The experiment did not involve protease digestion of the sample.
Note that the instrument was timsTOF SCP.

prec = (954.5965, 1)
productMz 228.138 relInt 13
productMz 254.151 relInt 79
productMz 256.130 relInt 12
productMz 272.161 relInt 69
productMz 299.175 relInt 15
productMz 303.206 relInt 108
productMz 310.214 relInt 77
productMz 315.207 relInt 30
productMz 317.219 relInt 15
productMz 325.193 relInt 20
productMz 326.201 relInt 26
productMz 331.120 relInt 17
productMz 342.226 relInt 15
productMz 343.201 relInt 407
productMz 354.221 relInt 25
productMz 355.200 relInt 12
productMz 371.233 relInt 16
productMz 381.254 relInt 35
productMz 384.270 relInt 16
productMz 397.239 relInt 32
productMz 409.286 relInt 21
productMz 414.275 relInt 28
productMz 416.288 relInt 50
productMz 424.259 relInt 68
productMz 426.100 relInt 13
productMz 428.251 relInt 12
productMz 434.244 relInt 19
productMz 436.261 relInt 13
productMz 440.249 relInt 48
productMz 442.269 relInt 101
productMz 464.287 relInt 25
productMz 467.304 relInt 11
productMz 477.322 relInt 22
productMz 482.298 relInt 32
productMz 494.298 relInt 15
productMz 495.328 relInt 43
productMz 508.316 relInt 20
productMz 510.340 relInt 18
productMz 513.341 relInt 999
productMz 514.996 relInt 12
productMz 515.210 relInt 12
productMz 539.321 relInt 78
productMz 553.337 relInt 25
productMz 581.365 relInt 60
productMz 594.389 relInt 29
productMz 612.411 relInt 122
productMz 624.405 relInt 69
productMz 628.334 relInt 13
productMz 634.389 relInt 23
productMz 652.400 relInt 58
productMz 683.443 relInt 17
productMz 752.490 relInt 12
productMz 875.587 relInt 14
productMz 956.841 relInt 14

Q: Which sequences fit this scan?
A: ATVAVPLVGK
Confidence in the match: very strong, 99%

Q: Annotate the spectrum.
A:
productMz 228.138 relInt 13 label n/a
productMz 254.151 relInt 79 label n/a
productMz 256.130 relInt 12 label n/a
productMz 272.161 relInt 69 label b(3)+
productMz 299.175 relInt 15 label n/a
productMz 303.206 relInt 108 label y(3)+
productMz 310.214 relInt 77 label int VPL
productMz 315.207 relInt 30 label a(4)+
productMz 317.219 relInt 15 label n/a
productMz 325.193 relInt 20 label n/a
productMz 326.201 relInt 26 label n/a
productMz 331.120 relInt 17 label n/a
productMz 342.226 relInt 15 label n/a
productMz 343.201 relInt 407 label b(4)+
productMz 354.221 relInt 25 label n/a
productMz 355.200 relInt 12 label n/a
productMz 371.233 relInt 16 label int TVAV
productMz 381.254 relInt 35 label int AVPL
productMz 384.270 relInt 16 label n/a
productMz 397.239 relInt 32 label n/a
productMz 409.286 relInt 21 label int VPLV
productMz 414.275 relInt 28 label a(5)+
productMz 416.288 relInt 50 label y(4)+
productMz 424.259 relInt 68 label b(5)-H2O+
productMz 426.100 relInt 13 label n/a
productMz 428.251 relInt 12 label n/a
productMz 434.244 relInt 19 label n/a
productMz 436.261 relInt 13 label n/a
productMz 440.249 relInt 48 label n/a
productMz 442.269 relInt 101 label b(5)+
productMz 464.287 relInt 25 label n/a
productMz 467.304 relInt 11 label n/a
productMz 477.322 relInt 22 label n/a
productMz 482.298 relInt 32 label n/a
productMz 494.298 relInt 15 label n/a
productMz 495.328 relInt 43 label n/a
productMz 508.316 relInt 20 label n/a
productMz 510.340 relInt 18 label n/a
productMz 513.341 relInt 999 label y(5)+
productMz 514.996 relInt 12 label n/a
productMz 515.210 relInt 12 label n/a
productMz 539.321 relInt 78 label b(6)+
productMz 553.337 relInt 25 label n/a
productMz 581.365 relInt 60 label n/a
productMz 594.389 relInt 29 label n/a
productMz 612.411 relInt 122 label y(6)+
productMz 624.405 relInt 69 label a(7)+
productMz 628.334 relInt 13 label n/a
productMz 634.389 relInt 23 label b(7)-H2O+
productMz 652.400 relInt 58 label b(7)+
productMz 683.443 relInt 17 label y(7)+
productMz 752.490 relInt 12 label n/a
productMz 875.587 relInt 14 label n/a
productMz 956.841 relInt 14 label n/a